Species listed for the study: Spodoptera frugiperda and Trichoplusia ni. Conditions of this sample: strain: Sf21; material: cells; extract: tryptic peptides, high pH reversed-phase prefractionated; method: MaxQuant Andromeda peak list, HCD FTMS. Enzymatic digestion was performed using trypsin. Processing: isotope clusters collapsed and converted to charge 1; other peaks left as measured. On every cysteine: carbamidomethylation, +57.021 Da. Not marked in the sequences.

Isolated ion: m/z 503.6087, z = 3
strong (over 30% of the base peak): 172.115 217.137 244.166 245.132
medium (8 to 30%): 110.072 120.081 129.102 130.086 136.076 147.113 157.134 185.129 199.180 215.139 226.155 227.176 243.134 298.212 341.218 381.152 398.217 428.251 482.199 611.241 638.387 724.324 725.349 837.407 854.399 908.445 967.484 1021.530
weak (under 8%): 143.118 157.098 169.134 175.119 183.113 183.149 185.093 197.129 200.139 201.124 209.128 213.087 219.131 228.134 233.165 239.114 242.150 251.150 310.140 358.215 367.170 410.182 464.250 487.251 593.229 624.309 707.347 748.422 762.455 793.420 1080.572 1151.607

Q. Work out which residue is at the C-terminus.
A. Lysine, i.e. K.

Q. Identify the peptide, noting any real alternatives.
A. MLIALLETHQDPK
Estimated confidence: 99%
Alternatives: none

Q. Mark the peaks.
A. y2 at 244.17, a2 at 217.14, b2 at 245.13, int(IA) at 185.13, y1 at 147.11, y1-H2O at 129.10, int(IA-CO) at 157.13, int(LIA) at 298.21, int(LI-CO) at 199.18, y2-H2O at 226.16, int(HQD) at 381.15, int(THQD) at 482.20, y8 at 967.48, y7 at 854.40, Imm-H at 110.07, int(LI) at 227.18, int(LE-CO) at 215.14, int(LE) at 243.13, y1-NH3 at 130.09, int(TH) at 239.11, y10 at 1151.61, y5 at 624.31, b3 at 358.22, y4 at 487.25, int(DP-CO) at 185.09, int(THQ) at 367.17, int(DP) at 213.09, y6-H2O at 707.35, y9 at 1080.57

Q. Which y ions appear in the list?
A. y1, y2, y4, y5, y7, y8, y9 and y10.